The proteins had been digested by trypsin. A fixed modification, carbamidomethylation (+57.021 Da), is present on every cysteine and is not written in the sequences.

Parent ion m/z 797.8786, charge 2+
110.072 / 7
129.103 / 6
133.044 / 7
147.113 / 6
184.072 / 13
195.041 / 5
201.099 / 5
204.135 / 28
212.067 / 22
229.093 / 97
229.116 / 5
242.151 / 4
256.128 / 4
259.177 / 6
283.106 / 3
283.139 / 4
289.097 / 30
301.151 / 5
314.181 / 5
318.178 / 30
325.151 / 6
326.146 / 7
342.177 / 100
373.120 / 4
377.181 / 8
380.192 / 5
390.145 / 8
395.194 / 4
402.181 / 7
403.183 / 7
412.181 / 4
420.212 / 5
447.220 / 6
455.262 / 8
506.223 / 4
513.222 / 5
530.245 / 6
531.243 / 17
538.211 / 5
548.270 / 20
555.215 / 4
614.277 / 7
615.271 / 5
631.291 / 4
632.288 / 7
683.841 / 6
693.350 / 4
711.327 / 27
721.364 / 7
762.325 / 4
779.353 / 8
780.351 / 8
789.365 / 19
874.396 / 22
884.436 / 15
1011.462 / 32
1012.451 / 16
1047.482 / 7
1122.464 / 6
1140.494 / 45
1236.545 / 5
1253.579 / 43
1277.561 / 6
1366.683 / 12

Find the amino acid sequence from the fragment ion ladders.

The neutral mass calculated from the precursor m/z 797.8786 and charge 2+ is 1593.743 Da.

Here is the y series, read from the C-terminus and starting from water plus a proton (19.018):
y1 147.113: +128.095 = K
y2 204.135: +57.022 = G
y3 318.178: +114.043 = N
y4 447.220: +129.042 = E
y5 548.270: +101.050 = T
y6 711.327: +163.057 = Y
y7 874.396: +163.069 = Y
y8 1011.462: +137.066 = H
y9 1140.494: +129.032 = E
y10 1253.579: +113.085 = L/I
Delta mass, final y ion to intact peptide (MH+): 341.17 = an unassigned stretch

In the b series, reading runs from the N-terminus and begins at a proton (1.007):
b2 229.093: +228.086 = a gap that fits M + P, or N + N (order open)
b3 342.177: +113.084 = L/I
b4 455.262: +113.085 = L/I
b6 721.364: +266.102 = a gap that fits E + H (order open)
b7 884.436: +163.072 = Y
b8 1047.482: +163.046 = Y
b10 1277.561: +230.079 = a gap that fits E + T (order open)
From the end of the b ladder to the whole peptide (MH+, less water): 299.18 = a gap that fits L/I + W (order open)

Combined: {228.086}LLEHYYTENGK. These steps give only the mass of each gap. Mass does not tell L from I, so L stands for either.

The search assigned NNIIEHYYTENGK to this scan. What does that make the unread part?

NN accounts for the 228.086 gap (calc. 228.086).
Peptide mass: 1593.742 Da (calculated).

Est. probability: 99%
Labelled peaks:
110.072 H immonium
129.103 y1-H2O
147.113 y1
201.099 a2
204.135 y2
212.067 b2-NH3
229.093 b2
301.151 y3-NH3
314.181 a3
318.178 y3
325.151 b3-NH3
342.177 b3
380.192 internal IEH
447.220 y4
455.262 b4
506.223 y8++
531.243 y5-NH3
548.270 y5
683.841 y11++
711.327 y6
721.364 b6
789.365 prec-NH3++
874.396 y7
884.436 b7
1011.462 y8
1047.482 b8
1140.494 y9
1236.545 y10-NH3
1253.579 y10
1277.561 b10
1366.683 y11